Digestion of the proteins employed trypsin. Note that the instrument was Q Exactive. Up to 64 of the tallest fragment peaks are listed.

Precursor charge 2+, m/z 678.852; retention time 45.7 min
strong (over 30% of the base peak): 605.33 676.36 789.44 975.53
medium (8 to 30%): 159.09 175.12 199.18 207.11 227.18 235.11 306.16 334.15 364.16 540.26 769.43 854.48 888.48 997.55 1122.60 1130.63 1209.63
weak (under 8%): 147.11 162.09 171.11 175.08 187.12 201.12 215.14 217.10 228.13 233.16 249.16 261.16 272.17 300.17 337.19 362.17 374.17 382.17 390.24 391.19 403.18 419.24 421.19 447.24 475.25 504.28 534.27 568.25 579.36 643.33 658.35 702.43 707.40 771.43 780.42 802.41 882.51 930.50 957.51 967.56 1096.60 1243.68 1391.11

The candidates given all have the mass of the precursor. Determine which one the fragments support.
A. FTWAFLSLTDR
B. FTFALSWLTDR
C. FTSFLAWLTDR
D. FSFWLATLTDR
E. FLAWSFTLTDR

Best fit: D
b and y ions matched in the spectrum: 5 for A, 5 for B, 5 for C, 12 for D and 6 for E.

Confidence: secure
Peak identities:
159.09: immonium W
175.12: y1
207.11: a2
215.14: internal TL
217.10: b2-H2O
235.11: b2
272.17: internal WL-CO
300.17: internal WL
306.16: internal FW-CO
334.15: internal FW
364.16: b3-H2O
374.17: y3-NH3
382.17: b3
391.19: y3
403.18: internal SFW-H2O
421.19: internal SFW
447.24: internal FWL
504.28: y4
534.27: internal SFWL
540.26: a4
568.25: b4
605.33: y5
658.35: y6-H2O
676.36: y6
771.43: y7-H2O
789.44: y7
957.51: y8-H2O
975.53: y8
1122.60: y9
1209.63: y10